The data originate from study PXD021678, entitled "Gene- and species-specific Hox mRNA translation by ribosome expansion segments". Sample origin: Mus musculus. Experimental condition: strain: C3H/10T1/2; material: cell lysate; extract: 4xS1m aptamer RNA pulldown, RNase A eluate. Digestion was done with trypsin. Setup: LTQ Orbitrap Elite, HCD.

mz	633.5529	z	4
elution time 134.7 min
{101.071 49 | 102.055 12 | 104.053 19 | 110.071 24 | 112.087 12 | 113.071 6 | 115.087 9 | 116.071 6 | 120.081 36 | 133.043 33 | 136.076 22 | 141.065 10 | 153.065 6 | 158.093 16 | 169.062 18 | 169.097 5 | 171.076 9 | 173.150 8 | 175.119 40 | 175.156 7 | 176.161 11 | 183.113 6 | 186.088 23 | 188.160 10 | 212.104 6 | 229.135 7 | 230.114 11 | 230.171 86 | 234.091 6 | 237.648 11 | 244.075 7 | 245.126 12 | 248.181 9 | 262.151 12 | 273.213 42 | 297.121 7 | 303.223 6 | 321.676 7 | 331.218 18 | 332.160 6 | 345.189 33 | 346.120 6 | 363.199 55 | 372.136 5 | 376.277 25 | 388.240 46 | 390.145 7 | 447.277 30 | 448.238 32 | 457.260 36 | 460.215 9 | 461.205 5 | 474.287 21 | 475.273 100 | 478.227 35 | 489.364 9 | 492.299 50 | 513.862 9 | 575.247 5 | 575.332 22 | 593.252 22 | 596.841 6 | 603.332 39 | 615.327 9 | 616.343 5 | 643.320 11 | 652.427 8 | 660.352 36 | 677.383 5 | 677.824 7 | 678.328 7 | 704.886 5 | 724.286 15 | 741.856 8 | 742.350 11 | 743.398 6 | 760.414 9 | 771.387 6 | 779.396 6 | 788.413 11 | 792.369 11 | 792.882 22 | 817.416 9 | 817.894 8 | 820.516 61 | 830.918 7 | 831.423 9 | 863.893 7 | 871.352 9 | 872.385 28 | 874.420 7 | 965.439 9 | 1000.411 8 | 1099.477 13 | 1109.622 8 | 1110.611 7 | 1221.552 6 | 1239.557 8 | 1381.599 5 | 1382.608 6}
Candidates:
1. [+229.1629]-TGSQGQC[+57.0215]TQVRVEFMDDTSR	0.99
Monoisotopic mass: 2530.1743 Da
From protein: Small ribosomal subunit protein eS28 (Rps28, P62858)
Position in protein: 21-40
Protein's organism: Mus musculus
Order not fixed by the main ion series: V10-R11
Assignments: 101.071 imm. Q, 102.055 imm. E, 104.053 imm. M, 112.087 imm. R-17, 120.081 imm. F, 133.043 imm. C(cam), 158.093 y1-17, 175.119 y1, 186.088 int QG, 212.104 int TQ-18, 230.114 int TQ, 230.171 intact tag, 245.126 y2-17, 262.151 y2, 303.223 a1, 331.218 b1, 345.189 y3-18, 346.120 int GQC[+57.0215], 363.199 y3, 372.136 int QC[+57.0215]T-18, 388.240 b2, 390.145 int QC[+57.0215]T, 447.277 a3, 457.260 b3-18, 460.215 y4-18, 461.205 y4-17, 475.273 b3, 478.227 y4, 575.247 y5-18, 575.332 a4, 593.252 y5, 603.332 b4, 643.320 b5-17, 660.352 b5, 677.824 y11^2, 678.328 y11^2 iso1, 724.286 y6, 741.856 y12^2, 760.414 a6, 771.387 b6-17, 788.413 b6, 792.369 y13^2, 830.918 b13^2, 831.423 b13^2 iso1, 863.893 y14-17^2, 871.352 y7, 872.385 y14^2, 1000.411 y8, 1099.477 y9